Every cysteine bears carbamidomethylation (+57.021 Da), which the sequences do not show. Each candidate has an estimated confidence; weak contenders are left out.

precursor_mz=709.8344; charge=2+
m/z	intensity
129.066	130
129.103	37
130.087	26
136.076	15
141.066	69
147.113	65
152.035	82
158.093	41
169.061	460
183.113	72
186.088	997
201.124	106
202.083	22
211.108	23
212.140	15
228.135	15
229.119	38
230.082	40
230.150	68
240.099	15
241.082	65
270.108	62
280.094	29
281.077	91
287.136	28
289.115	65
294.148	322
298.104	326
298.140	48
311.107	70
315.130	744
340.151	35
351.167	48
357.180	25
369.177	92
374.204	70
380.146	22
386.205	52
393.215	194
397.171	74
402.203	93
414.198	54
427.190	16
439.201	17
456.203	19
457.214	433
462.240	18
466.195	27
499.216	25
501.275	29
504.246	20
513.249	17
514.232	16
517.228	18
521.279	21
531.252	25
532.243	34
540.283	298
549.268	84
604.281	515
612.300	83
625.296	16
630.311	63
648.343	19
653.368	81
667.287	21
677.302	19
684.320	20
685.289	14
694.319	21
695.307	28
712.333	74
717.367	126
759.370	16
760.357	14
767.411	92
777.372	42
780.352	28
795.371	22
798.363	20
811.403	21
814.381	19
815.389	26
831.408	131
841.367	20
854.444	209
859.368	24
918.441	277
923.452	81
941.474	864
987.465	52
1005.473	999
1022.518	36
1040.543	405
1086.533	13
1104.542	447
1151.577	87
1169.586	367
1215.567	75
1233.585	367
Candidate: GQEVSSNIFYM[Oxidation]K (prob. 0.99)
Molecular formula: C62H95N15O21S | Calculated monoisotopic mass: 1417.6548 Da | Bonds covered: 10 of 11 | Observed mass: 1417.654 Da | Order not fixed by the main ion series: G1-Q2
Explained peaks: 147.113: y1, 294.148: y2, 457.214: y3, 604.281: y4, 717.367: y5, 831.408: y6, 918.441: y7, 1005.473: y8, 1104.542: y9, 1233.585: y10, 186.088: b2, 315.130: b3, 414.198: b4, 815.389: b8, 129.103: y1-H2O, 130.087: y1-NH3, 230.150: y2-CH4SO, 393.215: y3-CH4SO, 439.201: y3-H2O, 540.283: y4-CH4SO, 653.368: y5-CH4SO, 767.411: y6-CH4SO, 814.381: y6-NH3, 854.444: y7-CH4SO, 941.474: y8-CH4SO, 987.465: y8-H2O, 1040.543: y9-CH4SO, 1086.533: y9-H2O, 1169.586: y10-CH4SO, 1215.567: y10-H2O, 169.061: b2-NH3, 298.104: b3-NH3, 397.171: b4-NH3, 798.363: b8-NH3, 158.093: a2, 287.136: a3, 386.205: a4, 201.124: internal EV-CO, 202.083: internal SN, 211.108: internal EV-H2O, 228.135: internal NI, 229.119: internal EV, 289.115: internal SSN, 311.107: internal YM[Oxidation], 357.180: internal QEV, 136.076: imm Y

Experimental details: Species listed for the study: Spodoptera frugiperda and Trichoplusia ni. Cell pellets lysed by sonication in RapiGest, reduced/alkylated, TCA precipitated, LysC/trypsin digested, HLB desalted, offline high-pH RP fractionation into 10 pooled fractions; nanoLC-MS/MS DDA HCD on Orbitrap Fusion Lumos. Proteolytic enzyme: trypsin. These are deconvoluted peaks, so an ion of higher charge, the precursor included, can appear at its 1+ m/z.